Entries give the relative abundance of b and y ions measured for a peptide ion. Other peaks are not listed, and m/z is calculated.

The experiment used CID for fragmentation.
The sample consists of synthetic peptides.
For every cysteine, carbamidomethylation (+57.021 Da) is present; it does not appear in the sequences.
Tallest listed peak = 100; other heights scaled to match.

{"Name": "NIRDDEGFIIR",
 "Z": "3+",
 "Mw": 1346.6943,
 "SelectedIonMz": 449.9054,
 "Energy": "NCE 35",
 "mz": [401.287,560.791,288.203,605.377,372.170,474.215,530.757,303.192,548.355,743.332,274.681,800.353,201.147,947.422,228.134,400.680,175.119,614.289,307.648,617.333,384.235,734.420,367.713,587.299,499.262,1060.506,482.740,250.135,425.227,192.621,849.446,964.473],
 "intensity": [100,78,51,31,27,25,24,19,19,16,16,16,11,10,9,9,5,4,4,3,2,2,1,1,1,1,1,1,1,1,1,1],
 "assignment": ["y3","y9 2+","y2","y5","b6 2+","b8 2+","b9 2+","y5 2+","y4","b6","y4 2+","b7","y3 2+","b8","b2","b7 2+","y1","b5","b5 2+","y10 2+","b3","y6","y6 2+","b10 2+","b4","b9","y8 2+","b4 2+","y7 2+","b3 2+","y7","y8"]}

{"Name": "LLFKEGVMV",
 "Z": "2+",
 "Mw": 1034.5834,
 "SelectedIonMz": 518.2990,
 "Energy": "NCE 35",
 "mz": [809.423,787.471,227.175,459.760,918.512,249.127,662.354,405.215,405.217,374.244,461.757,922.507,502.339,534.259,631.381,688.403,394.239,348.195,316.194,331.681],
 "intensity": [100,31,28,19,19,12,10,5,5,4,3,3,2,2,1,1,1,1,1,1],
 "assignment": ["y7","b7","b2","b8 2+","b8","y2","y6","y7 2+","y4","b3","y8 2+","y8","b4","y5","b5","b6","b7 2+","y3","b5 2+","y6 2+"]}

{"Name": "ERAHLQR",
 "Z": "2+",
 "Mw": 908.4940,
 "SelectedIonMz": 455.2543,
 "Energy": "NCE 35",
 "mz": [390.733,735.390,175.119,624.358,416.262,607.331,286.151,368.198,553.320,303.178,494.247,312.682,277.164,357.188,304.169,780.459,247.627],
 "intensity": [100,22,20,19,13,9,8,8,7,6,5,3,3,2,2,1,1],
 "assignment": ["y6 2+","b6","y1","y5","y3","b5","b2","b6 2+","y4","y2","b4","y5 2+","y4 2+","b3","b5 2+","y6","b4 2+"]}

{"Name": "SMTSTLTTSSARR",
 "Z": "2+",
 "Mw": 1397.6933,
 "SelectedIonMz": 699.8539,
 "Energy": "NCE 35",
 "mz": [677.369,1224.589,590.818,656.338,778.417,540.294,576.321,496.778,446.254,489.289,320.127,891.501,219.080,621.291,1180.628,402.257,992.548,508.207,1079.580,612.798,339.188,823.387,407.159,331.220,722.339,910.419,1068.488,997.451],
 "intensity": [100,51,31,21,18,17,10,10,10,8,7,6,5,5,5,4,4,3,3,3,3,2,2,2,2,1,1,1],
 "assignment": ["y6","b12","y11 2+","y12 2+","y7","y10 2+","y5","y9 2+","y8 2+","y4","b3","y8","b2","b6","y11","y3","y9","b5","y10","b12 2+","y6 2+","b8","b4","y2","b7","b9","b11","b10"]}